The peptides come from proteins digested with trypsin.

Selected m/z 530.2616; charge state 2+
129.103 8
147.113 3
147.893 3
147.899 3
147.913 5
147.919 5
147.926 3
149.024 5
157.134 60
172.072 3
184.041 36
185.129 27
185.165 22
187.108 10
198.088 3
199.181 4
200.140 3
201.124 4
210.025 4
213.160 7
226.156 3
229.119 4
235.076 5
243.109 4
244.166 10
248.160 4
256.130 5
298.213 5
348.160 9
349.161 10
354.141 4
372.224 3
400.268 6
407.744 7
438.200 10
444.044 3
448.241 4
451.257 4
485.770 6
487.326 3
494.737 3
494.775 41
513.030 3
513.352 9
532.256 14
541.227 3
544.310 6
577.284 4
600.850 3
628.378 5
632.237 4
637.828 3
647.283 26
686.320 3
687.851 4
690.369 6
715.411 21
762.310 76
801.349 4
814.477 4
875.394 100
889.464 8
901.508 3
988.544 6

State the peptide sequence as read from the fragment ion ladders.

The neutral mass calculated from the precursor m/z 530.2616 and charge 2+ is 1058.509 Da.

Reading from the C-terminal end, the y series starts at water plus a proton (19.018):
y1 147.113: +128.095 = K
y2 244.166: +97.053 = P
y3 372.224: +128.058 = Q
y4 532.256: +160.032 = C(+57.02)
y5 647.283: +115.027 = D
y6 762.310: +115.027 = D
y7 875.394: +113.084 = L/I
Subtract the last y ion from the whole peptide (MH+): 184.12 = a gap that could be A + L/I

In the b series, reading runs from the N-terminus and begins at a proton (1.007):
b2 185.129: +184.122 = a gap that could be A + L/I
b3 298.213: +113.084 = L/I

Sequence with mass gaps: [184.122]LDDC[Carbamidomethyl]QPK. Each L may be isoleucine.

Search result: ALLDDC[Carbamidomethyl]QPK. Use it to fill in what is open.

AL accounts for the 184.122 gap (calc. 184.121).
Its calculated mass is 1058.507 Da, and the precursor gives 1058.509.

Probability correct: 0.99
Fragment ions: 147.113 [y1], 244.166 [y2], 372.224 [y3], 532.256 [y4], 647.283 [y5], 762.310 [y6], 875.394 [y7], 438.200 [y7 2+], 185.129 [b2], 298.213 [b3], 129.103 [y1-H2O], 226.156 [y2-H2O], 157.134 [a2], 201.124 [int. LD-CO], 229.119 [int. LD]